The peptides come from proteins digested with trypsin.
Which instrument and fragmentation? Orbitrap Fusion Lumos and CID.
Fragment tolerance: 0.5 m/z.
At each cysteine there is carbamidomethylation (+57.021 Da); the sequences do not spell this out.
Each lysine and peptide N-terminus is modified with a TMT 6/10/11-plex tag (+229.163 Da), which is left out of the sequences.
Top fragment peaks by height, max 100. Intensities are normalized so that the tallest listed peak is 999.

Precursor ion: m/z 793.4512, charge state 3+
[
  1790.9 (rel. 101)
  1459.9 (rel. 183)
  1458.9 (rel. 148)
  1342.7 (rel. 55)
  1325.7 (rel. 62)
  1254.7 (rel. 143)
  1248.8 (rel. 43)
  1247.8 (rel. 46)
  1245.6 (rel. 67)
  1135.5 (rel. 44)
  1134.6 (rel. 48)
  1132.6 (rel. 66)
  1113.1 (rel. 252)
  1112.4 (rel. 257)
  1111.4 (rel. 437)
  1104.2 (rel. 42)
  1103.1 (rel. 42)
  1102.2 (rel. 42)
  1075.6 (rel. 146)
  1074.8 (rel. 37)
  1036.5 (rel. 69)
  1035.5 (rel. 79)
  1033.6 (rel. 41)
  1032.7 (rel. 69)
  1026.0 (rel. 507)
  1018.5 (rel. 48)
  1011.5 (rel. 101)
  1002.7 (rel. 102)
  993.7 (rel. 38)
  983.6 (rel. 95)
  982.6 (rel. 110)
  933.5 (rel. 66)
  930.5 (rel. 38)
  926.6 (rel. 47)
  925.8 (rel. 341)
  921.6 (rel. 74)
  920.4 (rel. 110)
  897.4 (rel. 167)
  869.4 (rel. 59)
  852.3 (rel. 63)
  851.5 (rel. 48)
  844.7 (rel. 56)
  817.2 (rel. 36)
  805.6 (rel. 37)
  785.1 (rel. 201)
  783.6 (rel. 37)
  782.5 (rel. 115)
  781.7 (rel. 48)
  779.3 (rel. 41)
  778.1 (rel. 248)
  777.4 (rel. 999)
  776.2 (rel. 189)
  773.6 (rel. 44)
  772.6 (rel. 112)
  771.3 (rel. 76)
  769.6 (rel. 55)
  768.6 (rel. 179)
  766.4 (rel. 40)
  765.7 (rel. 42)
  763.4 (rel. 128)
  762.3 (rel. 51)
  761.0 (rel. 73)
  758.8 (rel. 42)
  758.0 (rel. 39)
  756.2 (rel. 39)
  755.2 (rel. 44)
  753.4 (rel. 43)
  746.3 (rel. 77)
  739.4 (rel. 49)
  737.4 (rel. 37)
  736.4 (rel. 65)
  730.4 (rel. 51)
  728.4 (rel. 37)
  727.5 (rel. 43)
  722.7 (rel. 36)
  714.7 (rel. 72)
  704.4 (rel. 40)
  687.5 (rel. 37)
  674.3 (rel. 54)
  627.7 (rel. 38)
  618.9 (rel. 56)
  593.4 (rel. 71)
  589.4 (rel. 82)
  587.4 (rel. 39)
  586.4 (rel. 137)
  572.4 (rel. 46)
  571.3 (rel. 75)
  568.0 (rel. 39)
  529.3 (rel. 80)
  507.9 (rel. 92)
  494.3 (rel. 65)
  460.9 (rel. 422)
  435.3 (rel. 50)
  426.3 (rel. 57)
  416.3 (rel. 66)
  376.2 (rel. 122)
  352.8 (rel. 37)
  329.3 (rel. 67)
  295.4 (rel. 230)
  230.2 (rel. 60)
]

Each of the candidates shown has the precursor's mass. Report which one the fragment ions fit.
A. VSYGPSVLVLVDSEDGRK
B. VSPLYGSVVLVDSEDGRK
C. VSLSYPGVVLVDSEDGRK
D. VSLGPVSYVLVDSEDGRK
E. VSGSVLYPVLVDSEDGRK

Answer D: VSLGPVSYVLVDSEDGRK.

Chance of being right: 99%
Peak identities:
y1 376.2
y3 589.4
y3++ 295.4
y4 704.4
y4++ 352.8
y6 920.4
y6++ 460.9
y7 1035.5
y8 1134.6
y14++ 897.4
y15++ 925.8
y17++ 1026.0
b1 329.3
b2 416.3
b3 529.3
b4 586.4
b6 782.5
b7 869.4
b8 1032.7
b12 1458.9
y7-NH3 1018.5
b7-H2O 851.5
b4 13C 587.4
b6 13C 783.6
y6 13C 921.6
b8 13C 1033.6